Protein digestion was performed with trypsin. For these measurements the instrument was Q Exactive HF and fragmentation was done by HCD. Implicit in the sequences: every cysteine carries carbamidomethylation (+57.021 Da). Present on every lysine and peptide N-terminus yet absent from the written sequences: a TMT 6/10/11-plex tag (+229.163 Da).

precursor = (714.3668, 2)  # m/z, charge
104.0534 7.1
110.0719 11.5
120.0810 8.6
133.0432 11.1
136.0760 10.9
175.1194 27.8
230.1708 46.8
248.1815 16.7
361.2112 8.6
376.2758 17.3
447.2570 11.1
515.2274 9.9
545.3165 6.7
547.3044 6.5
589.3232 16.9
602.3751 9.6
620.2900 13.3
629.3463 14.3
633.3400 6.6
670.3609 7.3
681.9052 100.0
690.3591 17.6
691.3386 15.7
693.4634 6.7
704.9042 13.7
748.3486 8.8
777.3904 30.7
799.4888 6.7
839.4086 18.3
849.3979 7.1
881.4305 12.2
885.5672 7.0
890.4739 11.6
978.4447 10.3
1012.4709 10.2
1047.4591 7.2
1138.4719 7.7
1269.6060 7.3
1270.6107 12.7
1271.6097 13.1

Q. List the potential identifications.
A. MLDYEMLQR
Chance of being right: 99%

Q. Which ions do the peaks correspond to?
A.
104.05	M immonium
136.08	Y immonium
175.12	y1
230.17	cleaved tag
361.21	b1
547.30	y4
589.32	b3
839.41	y6
881.43	b5
1012.47	b6

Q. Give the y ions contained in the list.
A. y1, y4 and y6.

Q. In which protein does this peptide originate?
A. CAP-Gly domain-containing linker protein 2 (Clip2, O55156), residues 763 to 771.

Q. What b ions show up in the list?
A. b1, b3, b5 and b6.